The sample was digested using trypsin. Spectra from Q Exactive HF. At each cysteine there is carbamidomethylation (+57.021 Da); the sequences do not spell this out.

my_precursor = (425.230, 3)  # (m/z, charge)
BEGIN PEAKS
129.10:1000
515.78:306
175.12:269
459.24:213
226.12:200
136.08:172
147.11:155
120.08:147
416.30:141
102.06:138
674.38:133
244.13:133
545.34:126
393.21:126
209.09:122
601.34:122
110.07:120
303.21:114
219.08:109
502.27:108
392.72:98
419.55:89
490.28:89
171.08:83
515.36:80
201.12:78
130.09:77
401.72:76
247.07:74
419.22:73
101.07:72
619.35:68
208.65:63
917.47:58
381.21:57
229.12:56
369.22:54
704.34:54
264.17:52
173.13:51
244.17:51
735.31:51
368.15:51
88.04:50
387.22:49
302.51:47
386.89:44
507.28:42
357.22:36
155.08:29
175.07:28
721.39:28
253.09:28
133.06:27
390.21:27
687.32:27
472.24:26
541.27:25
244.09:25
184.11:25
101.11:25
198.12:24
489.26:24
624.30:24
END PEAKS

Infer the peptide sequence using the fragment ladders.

Charge 3+ and m/z 425.230 put the neutral mass of the precursor at 1272.668 Da.

From the C-terminus, the y series, with water plus one proton (19.018) as its origin:
y1 175.12: +156.10 = R
y2 303.21: +128.09 = K
y3 416.30: +113.09 = L/I
y4 545.34: +129.04 = E
y5 674.38: +129.04 = E
y7 917.47: +243.09 = a mass that would fit D + Q, or E + N, or G + W
From: last y ion; to: whole peptide (MH+); difference: 356.21 = a gap, not read here

b ladder (N-terminus first), start = proton (1.007):
b2 244.13: +243.12 = a mass that would fit D + K, or R + S
b3 357.22: +113.09 = L/I
b4 472.24: +115.02 = D

b 472.24 plus y 674.38 differs from the neutral mass plus two protons by 128.06 = Q

Together the steps give <243.12>LDQEELKR, with each open stretch written as its mass. Leu and Ile weigh the same, so both are written L.

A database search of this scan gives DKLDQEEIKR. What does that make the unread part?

243.12: DK, 243.122 by calculation
The peptide's calculated mass is 1272.667 Da.

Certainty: 99%
Marked peaks: y1 175.12 | y2 303.21 | y3 416.30 | y3++ 208.65 | y4 545.34 | y5 674.38 | y6++ 401.72 | y7 917.47 | y7++ 459.24 | y8++ 515.78 | y9+++ 386.89 | b2 244.13 | b3 357.22 | b4 472.24 | y4-H2O++ 264.17 | y6-H2O++ 392.72 | y6-NH3++ 393.21 | b2-H2O 226.12 | b9-H2O++ 541.27 | a1 88.04 | p-H2O+++ 419.22 | p-NH3+++ 419.55 | immonium Q 101.07 | immonium K 101.11 | immonium E 102.06 | y9+++ iso1 387.22